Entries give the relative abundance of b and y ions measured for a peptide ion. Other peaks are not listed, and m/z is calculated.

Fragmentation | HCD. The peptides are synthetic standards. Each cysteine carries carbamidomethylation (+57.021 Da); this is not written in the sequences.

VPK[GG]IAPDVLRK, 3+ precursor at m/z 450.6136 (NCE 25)
147.113 27 y1+
197.128 40 b2+
258.187 413 y4++
303.214 40 y2+
312.197 80 b5++
360.724 27 b6++
364.227 666 y6++
399.745 93 y7++
416.298 266 y3+
439.266 93 b3+
456.287 40 y8++
467.771 13 b8++
515.366 186 y4+
524.313 147 b9++
552.350 147 b4+
577.356 173 y9++
602.364 67 b10++
623.388 493 b5+
625.883 999 y10++
630.393 253 y5+
727.446 373 y6+
798.483 67 y7+
835.467 200 b7+
911.567 27 y8+
934.536 13 b8+

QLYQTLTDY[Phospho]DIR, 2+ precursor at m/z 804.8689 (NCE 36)
175.119 330 y1+
242.150 180 b2+
288.203 999 y2+
403.230 30 y3+
405.213 140 b3+
646.260 240 y4+
761.287 150 y5+
862.334 529 y6+
975.418 370 y7+
1076.466 519 y8+
1367.588 190 y10+

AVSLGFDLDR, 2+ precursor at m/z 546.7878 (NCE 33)
171.113 400 b2+
175.119 170 y1+
258.145 270 b3+
290.146 30 y2+
403.230 160 y3+
418.219 20 y7++
461.735 30 y8++
518.257 130 y4+
665.325 180 y5+
722.347 999 y6+
835.431 190 y7+
922.463 739 y8+

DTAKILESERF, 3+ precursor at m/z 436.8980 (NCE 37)
166.086 160 y1+
217.082 280 b2+
226.119 40 y3++
269.635 20 y4++
288.119 30 b3+
322.187 310 y2+
416.214 120 b4+
451.230 190 y3+
511.287 250 y8++
529.298 330 b5+
538.262 999 y4+
642.382 50 b6+
667.305 629 y5+
780.389 589 y6+
893.473 400 y7+
1021.568 10 y8+

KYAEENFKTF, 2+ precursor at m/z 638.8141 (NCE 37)
166.086 874 y1+
267.134 999 y2+
292.166 250 b2+
363.203 187 b3+
395.229 437 y3+
492.245 125 b4+
542.297 62 y4+
621.288 250 b5+
735.331 250 b6+
882.399 312 b7+
1010.494 125 b8+

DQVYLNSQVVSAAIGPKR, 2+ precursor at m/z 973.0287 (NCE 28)
175.119 170 y1+
244.093 959 b2+
343.161 999 b3+
400.267 90 y3+
457.288 559 y4+
506.225 450 b4+
570.372 240 y5+
619.309 280 b5+
641.409 290 y6+
663.878 80 y13++
712.446 190 y7+
720.420 140 y14++
799.478 669 y8+
801.952 549 y15++
820.384 110 b7+
851.486 280 y16++
898.547 709 y9+
915.515 220 y17++
948.442 80 b8+
997.615 509 y10+
1047.510 110 b9+
1125.674 270 y11+
1146.579 50 b10+
1212.706 609 y12+
1326.749 939 y13+
1439.833 599 y14+
1602.896 370 y15+
1701.965 70 y16+

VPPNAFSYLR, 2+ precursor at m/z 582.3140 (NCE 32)
175.119 70 y1+
197.128 140 b2+
451.266 10 y3+
484.253 160 y8++
532.780 999 y9++
538.298 90 y4+
685.367 60 y5+
756.404 130 y6+
870.447 90 y7+
967.500 659 y8+
1064.552 30 y9+

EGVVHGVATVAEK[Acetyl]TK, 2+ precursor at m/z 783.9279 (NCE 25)
147.113 30 y1+
248.160 50 y2+
286.140 210 b3+
385.208 50 b4+
418.266 50 y3+
522.267 440 b5+
547.309 50 y4+
579.289 70 b6+
591.828 999 y11++
618.346 130 y5+
641.362 370 y12++
660.351 50 b13++
678.357 210 b7+
710.875 40 b14++
719.407 180 y14++
749.394 50 b8+
818.462 160 y7+
889.499 280 y8+
988.567 150 y9+
1045.589 829 y10+
1149.590 40 b12+
1182.648 340 y11+

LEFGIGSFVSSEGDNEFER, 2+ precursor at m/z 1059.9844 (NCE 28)
175.119 90 y1+
243.134 240 b2+
304.162 50 y2+
390.202 70 b3+
447.224 370 b4+
451.230 110 y3+
560.308 180 b5+
580.273 50 y4+
617.329 70 b6+
694.315 180 y5+
704.361 70 b7+
809.342 50 y6+
836.876 60 y15++
851.430 100 b8+
865.387 120 y16++
866.364 340 y7+
938.921 480 y17++
950.498 130 b9+
995.406 180 y8+
1003.442 20 y18++
1037.530 50 b10+
1082.438 350 y9+
1169.471 999 y10+
1253.605 20 b12+
1268.539 549 y11+
1415.607 250 y12+
1502.639 170 y13+
1559.661 559 y14+
1672.745 30 y15+
1729.766 40 y16+

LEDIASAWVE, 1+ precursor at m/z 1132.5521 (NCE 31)
243.134 260 b2+
247.129 150 y2+
358.161 999 b3+
433.208 60 y3+
471.245 190 b4+
542.282 230 b5+
629.314 190 b6+
700.351 290 b7+
886.430 290 b8+
985.499 190 b9+